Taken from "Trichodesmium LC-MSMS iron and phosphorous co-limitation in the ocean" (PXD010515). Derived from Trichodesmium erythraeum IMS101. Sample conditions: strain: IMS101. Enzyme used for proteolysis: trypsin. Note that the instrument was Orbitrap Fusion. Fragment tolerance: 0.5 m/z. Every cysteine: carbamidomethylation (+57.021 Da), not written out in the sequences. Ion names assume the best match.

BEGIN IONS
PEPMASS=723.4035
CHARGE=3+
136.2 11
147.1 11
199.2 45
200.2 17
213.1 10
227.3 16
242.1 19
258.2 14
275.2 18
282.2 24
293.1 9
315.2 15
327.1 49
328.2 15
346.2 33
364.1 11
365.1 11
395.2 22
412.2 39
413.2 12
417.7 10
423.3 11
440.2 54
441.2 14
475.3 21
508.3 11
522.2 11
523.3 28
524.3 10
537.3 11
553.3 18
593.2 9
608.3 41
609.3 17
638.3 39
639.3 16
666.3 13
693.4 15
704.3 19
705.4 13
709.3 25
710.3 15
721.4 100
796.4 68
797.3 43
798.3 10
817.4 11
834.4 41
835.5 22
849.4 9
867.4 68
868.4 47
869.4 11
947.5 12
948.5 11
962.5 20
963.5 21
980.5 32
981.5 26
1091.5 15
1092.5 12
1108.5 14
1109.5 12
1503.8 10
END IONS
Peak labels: y1 +K = 147.1 | y2 +Q = 275.2 | y3 +A = 346.2 | y4 +E = 475.3 | y5 +Y = 638.3 | y6 +A = 709.3 | y7 +S = 796.4 | y8 +A = 867.4 | y9 +L = 980.5 | y10 +Q = 1108.5 | b2 +LI = 227.3 | b5 +PDN = 553.3 | b6 +I = 666.3 | b8 +PA = 834.4 | b9 +L = 947.5 | y2-NH3 = 258.2 | y8-H2O = 849.4 | y9-NH3 = 963.5 | y10-NH3 = 1091.5 | b8-NH3 = 817.4 | b14-H2O++ = 721.4 | a2 = 199.2 | y9-H2O or y18-H2O++ = 962.5 | imm. Y = 136.2 | y5 M+1 = 639.3 | y6 M+1 = 710.3 | y7 M+1 = 797.3 | b8 M+1 = 835.5 | y8 M+1 = 868.4 | y9 M+1 = 981.5 | y10-NH3 M+1 = 1092.5 | y10 M+1 = 1109.5
What it could be:
1) LIPDNIPALIQLASAYEAQK - secure, 99%
PTMs: none | Molecular formula: C99H162N24O30 | Cleavages seen: 15 of 19 | Protein match: TPR repeat (Tery_4723, Q10VN9) | Residues: 40-59 | Observed mass: 2167.189 Da